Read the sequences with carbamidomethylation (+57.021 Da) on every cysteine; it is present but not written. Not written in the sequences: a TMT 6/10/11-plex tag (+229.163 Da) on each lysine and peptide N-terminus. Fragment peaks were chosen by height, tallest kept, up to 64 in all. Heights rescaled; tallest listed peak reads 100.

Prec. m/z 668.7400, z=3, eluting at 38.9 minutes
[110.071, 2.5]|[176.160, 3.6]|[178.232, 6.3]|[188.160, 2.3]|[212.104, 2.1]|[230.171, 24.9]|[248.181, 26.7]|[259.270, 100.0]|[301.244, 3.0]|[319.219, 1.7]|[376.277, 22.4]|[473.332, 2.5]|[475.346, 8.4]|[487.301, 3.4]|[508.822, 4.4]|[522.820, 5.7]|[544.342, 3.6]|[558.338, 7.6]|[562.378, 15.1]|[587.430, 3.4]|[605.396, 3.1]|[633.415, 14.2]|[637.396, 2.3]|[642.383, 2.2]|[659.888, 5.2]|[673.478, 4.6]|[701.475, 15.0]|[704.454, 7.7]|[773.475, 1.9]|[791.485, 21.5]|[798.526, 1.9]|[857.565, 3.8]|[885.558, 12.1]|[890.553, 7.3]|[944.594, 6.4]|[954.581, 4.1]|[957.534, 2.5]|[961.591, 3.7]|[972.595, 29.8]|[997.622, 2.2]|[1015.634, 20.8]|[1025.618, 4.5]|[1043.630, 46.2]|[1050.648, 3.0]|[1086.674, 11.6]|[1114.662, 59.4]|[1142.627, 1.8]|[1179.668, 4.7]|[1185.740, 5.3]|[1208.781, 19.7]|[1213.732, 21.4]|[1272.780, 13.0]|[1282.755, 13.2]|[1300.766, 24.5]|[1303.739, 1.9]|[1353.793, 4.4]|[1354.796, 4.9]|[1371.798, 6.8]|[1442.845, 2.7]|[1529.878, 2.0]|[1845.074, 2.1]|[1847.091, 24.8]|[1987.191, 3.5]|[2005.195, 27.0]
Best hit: KNPSSAAVSAASVK - almost certain, 99%
Modifications: only the fixed ones
Chemical formula: C79[13C]12H157N20[15N]3O26
Matched intensity: 62%
Backbone bonds with an ion: 13 of 13
Protein: Uncharacterized protein YuzL (yuzL, C0H3R0)
Organism: Bacillus subtilis
Order taken from the database: none
Annotation:
- 376.277: y1 +K
- 475.346: y2 +V
- 562.378: y3 +S
- 633.415: y4 +A
- 704.454: y5 +A
- 791.485: y6 +S
- 890.553: y7 +V
- 961.591: y8 +A
- 1303.739: y12
- 587.430: b1 +K
- 701.475: b2 +N
- 798.526: b3 +P
- 885.558: b4 +S
- 972.595: b5 +S
- 1043.630: b6 +A
- 1114.662: b7 +A
- 1213.732: b8 +V
- 1300.766: b9 +S
- 1371.798: b10 +A
- 1442.845: b11 +A
- 1529.878: b12 +S
- 773.475: y6-H2O
- 954.581: b5-H2O
- 1025.618: b6-H2O
- 1282.755: b9-H2O
- 1353.793: b10-H2O
- 673.478: a2
- 857.565: a4
- 944.594: a5
- 1015.634: a6
- 1086.674: a7
- 1185.740: a8
- 1272.780: a9
- 212.104: internal-NP
- 230.171: cleaved tag
- 1354.796: b10-H2O isotope

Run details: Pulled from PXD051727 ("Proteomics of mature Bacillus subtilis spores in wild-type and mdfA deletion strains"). Taxon: Bacillus subtilis PY79. The sample: strain: PY79; material: mature spores; extract: high pH reversed-phase peptide fraction; fraction: 7. Enzymatic digestion was performed using trypsin. The experiment used Orbitrap Fusion as its mass spectrometer.